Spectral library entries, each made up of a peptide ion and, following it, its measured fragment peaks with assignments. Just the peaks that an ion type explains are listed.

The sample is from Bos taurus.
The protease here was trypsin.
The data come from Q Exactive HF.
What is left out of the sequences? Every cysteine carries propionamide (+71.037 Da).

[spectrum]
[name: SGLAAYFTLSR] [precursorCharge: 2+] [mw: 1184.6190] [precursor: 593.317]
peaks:
86.097 , 999 <immonium L/I>
120.081 , 76 <immonium F>
136.075 , 69 <immonium Y>
175.119 , 121 <y1>
258.145 , 169 <b3>
329.185 , 60 <b4>
476.283 , 41 <y4>
623.349 , 129 <y5>
786.410 , 198 <y6>
857.453 , 173 <y7>
928.485 , 160 <y8>
Confidence: 0.99

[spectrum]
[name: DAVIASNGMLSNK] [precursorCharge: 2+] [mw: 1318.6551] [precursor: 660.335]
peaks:
129.102 , 269 <y1-H2O>
130.087 , 33 <y1-NH3>
147.113 , 125 <y1>
157.134 , 76 <internal-IA-CO>
159.076 , 212 <a2>
185.129 , 151 <internal-IA>
185.165 , 112 <internal-VI-CO>
187.071 , 745 <b2>
213.159 , 82 <internal-VI>
244.131 , 32 <y2-NH3>
258.144 , 160 <a3>
261.156 , 118 <y2>
286.140 , 999 <b3>
331.158 , 38 <y3-NH3>
348.186 , 219 <y3>
399.226 , 135 <b4>
461.272 , 127 <y4>
592.318 , 64 <y5>
649.331 , 114 <y6>
763.374 , 110 <y7>
832.393 , 33 <y8-H2O>
833.387 , 55 <y8-NH3>
850.407 , 356 <y8>
903.431 , 76 <y9-H2O>
904.419 , 66 <y9-NH3>
921.445 , 726 <y9>
1017.494 , 53 <y10-NH3>
1034.526 , 364 <y10>
Confidence: 0.99